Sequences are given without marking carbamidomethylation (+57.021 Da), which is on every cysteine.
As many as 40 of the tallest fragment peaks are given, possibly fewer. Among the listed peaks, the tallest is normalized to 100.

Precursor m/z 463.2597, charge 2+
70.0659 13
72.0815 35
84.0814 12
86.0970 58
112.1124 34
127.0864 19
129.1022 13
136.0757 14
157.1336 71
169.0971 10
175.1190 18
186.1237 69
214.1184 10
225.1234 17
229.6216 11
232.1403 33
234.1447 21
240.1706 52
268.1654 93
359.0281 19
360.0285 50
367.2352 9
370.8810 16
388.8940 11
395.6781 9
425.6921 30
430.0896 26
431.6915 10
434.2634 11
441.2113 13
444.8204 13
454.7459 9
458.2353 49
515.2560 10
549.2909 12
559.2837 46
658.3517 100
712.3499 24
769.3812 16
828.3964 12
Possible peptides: {"[Delta:H(2)C(2)]-LQVTPEGR": "strong"}
Modifications: an acetaldehyde adduct on the N-terminus
Monoisotopic mass: 924.5029 Da
Matched intensity: 54%
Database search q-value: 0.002
From protein: 1-phosphatidylinositol 4,5-bisphosphate phosphodiesterase beta-1 (Plcb1, Q9Z1B3)
Neutral mass: 924.505 Da
Stretches of unproven order: L1-Q2, P5-E6
Peak labels: P immonium = 70.0659; V immonium = 72.0815; L/I immonium = 86.0970; a1 = 112.1124; y1 = 175.1190; y4^2 = 229.6216; y2 = 232.1403; a2 = 240.1706; b2 = 268.1654; b3 = 367.2352; y4-NH3 = 441.2113; p-NH3^2 = 454.7459; y4 = 458.2353; y5 = 559.2837; y6 = 658.3517; y7-NH3 = 769.3812

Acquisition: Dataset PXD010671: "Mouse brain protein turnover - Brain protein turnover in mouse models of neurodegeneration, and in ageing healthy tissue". Derived from Mus musculus. Mice fed 13C6-lysine diet for 6-8 days; tissue fractionated, proteins detergent-extracted, SDS-PAGE, 16 gel slices in-gel trypsin digested; nanoLC C18 120 min gradient, Q Exactive Plus DDA HCD; SILAM turnover and label-free quantification in MaxQuant. Protein digestion was performed with trypsin. Ions fragmented via HCD.